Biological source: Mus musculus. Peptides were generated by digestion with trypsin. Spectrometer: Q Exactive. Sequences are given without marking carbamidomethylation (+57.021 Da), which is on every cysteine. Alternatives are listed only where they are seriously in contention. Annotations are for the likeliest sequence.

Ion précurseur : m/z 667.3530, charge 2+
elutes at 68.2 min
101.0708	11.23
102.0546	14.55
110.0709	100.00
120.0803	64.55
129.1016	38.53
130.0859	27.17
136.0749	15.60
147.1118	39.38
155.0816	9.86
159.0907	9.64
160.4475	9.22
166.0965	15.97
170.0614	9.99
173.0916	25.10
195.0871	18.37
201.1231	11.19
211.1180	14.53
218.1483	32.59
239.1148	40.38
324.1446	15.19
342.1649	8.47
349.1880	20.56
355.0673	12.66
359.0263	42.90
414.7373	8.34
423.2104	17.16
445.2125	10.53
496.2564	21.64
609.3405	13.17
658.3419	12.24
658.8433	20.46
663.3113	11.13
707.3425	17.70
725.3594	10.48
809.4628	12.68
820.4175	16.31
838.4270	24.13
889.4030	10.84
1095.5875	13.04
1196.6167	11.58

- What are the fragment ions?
  147.1118 → y1 +K
218.1483 → y2 +A
349.1880 → y3 +M
496.2564 → y4 +F
609.3405 → y5 +L
809.4628 → y7 +SI
1095.5875 → y10 +SAQ
1196.6167 → y11 +T
239.1148 → b2 +HT
725.3594 → b7
838.4270 → b8 +L
129.1016 → y1-H2O
130.0859 → y1-NH3
201.1231 → y2-NH3
707.3425 → b7-H2O
820.4175 → b8-H2O
211.1180 → a2
658.3419 → parent-H2O^2+
658.8433 → parent-NH3^2+
101.0708 → Q immonium
110.0709 → H immonium
120.0803 → F immonium

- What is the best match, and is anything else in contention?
  HTSAQSILFMAK
Chance of being right: 99%

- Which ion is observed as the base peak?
  m/z 110.0709 represents H immonium, namely the immonium ion of histidine.